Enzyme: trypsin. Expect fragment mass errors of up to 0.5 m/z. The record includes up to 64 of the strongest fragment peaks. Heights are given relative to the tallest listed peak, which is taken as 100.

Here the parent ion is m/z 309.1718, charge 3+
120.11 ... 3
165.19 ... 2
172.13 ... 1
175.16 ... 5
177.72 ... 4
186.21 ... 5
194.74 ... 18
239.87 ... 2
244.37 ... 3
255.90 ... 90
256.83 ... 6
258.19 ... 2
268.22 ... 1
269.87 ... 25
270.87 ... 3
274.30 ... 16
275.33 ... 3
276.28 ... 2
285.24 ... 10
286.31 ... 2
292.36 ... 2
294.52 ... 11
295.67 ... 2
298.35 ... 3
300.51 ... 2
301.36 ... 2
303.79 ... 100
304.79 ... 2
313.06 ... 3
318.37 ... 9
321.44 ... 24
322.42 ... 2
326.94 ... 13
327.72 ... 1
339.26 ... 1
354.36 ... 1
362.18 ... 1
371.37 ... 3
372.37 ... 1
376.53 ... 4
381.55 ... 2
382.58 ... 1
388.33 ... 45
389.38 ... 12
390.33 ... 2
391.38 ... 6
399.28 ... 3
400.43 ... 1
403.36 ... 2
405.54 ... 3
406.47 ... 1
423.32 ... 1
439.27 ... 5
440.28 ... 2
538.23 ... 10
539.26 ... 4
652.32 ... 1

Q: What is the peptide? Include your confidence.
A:
1. FHPGVNVR (99%)

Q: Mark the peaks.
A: 175.16 = y1, 194.74 = y3^2, 244.37 = y4^2, 269.87 = b5^2, 274.30 = y2, 285.24 = b2, 321.44 = y6^2, 326.94 = b6^2, 371.37 = y3-NH3, 388.33 = y3, 389.38 = y3 isotope, 439.27 = b4, 538.23 = b5, 539.26 = b5 isotope

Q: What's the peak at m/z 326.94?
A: The m/z 326.94 peak is b6^2, meaning the first 6 residues (FHPGVN), charge 2+.

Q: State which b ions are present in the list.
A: b2, b4, b5 and b6.

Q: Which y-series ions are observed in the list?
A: y1, y2, y3, y4 and y6.

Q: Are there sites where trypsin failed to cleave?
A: No.